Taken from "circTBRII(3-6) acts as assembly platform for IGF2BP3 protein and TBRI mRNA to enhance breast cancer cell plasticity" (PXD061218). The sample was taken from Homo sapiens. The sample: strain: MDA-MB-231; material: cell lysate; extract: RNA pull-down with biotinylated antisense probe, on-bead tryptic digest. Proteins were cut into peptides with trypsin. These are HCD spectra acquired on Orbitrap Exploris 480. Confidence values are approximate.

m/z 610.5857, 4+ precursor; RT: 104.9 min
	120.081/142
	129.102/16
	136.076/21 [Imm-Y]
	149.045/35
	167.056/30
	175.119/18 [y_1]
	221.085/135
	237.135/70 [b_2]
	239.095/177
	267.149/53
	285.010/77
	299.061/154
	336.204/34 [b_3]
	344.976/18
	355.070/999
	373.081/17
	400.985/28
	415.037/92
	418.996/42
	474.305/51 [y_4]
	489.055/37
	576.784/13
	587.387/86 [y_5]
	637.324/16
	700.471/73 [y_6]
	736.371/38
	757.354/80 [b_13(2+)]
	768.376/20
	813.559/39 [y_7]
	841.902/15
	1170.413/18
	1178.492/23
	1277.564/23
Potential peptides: {"VHVVDKYQGEENDIILLSLVR": "90%"}
Modifications: none; Chemical formula: C109H179N29O34; Precursor error: -1.3 ppm; Cleavages seen: 8 of 20; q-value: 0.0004; Protein: NFX1-type zinc finger-containing protein 1 (ZNFX1, Q9P2E3); Location: 1181-1201; Species: Homo sapiens; Observed mass: 2438.314 Da